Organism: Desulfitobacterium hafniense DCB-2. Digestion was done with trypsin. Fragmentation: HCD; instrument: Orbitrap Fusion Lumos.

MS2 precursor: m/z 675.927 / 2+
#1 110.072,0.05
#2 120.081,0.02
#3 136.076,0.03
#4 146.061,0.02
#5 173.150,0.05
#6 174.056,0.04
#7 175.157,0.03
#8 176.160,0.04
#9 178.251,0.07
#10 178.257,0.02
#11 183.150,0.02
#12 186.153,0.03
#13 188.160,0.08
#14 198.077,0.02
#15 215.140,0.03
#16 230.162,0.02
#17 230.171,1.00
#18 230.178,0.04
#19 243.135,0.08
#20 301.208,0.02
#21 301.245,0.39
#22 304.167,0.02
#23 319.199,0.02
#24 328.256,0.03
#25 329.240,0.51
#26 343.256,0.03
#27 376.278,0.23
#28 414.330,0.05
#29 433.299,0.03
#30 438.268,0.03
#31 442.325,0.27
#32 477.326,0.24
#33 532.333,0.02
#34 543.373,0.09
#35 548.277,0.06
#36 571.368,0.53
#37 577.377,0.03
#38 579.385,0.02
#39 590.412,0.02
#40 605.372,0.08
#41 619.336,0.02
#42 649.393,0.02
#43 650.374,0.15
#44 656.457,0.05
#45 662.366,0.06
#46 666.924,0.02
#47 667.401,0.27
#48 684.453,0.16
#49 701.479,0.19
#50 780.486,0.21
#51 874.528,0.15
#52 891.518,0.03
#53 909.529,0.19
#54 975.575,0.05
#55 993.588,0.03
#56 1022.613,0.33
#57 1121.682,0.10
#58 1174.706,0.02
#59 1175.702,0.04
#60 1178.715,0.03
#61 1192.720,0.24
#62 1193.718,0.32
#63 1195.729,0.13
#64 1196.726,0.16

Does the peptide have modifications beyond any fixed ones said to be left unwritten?
Yes. Modification entry: a TMT 6/10/11-plex tag on the N-terminus, oxidation to kynurenine on W5 and a TMT 6/10/11-plex tag on K7.

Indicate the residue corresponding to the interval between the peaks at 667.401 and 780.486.
For a gap of 113.085, the match is leucine or isoleucine (L/I), with residue mass 113.084.

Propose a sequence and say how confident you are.
(tmt)-VIEIW(kyn)TK(tmt)
P(correct): 0.90
Next best: nothing close

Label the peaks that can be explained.
y1 = 376.278, y2 = 477.326, y3 = 667.401, y4 = 780.486, y5 = 909.529, y6 = 1022.613, b1 = 329.240, b2 = 442.325, b3 = 571.368, b4 = 684.453, b5 = 874.528, b6 = 975.575, y3-H2O = 649.393, y3-NH3 = 650.374, y5-H2O = 891.518, a1 = 301.245, a2 = 414.330, a3 = 543.373, a4 = 656.457, parent-H2O(2+) = 666.924, int. IE-CO = 215.140, int. IE = 243.135, int. IW(kyn) = 304.167, whole tag = 230.171

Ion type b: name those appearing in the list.
b1, b2, b3, b4, b5 and b6.

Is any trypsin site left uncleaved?
No site was missed.

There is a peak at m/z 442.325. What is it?
The peak at m/z 442.325 is the ion b2, which here means the first 2 residues (VI), charge 1+.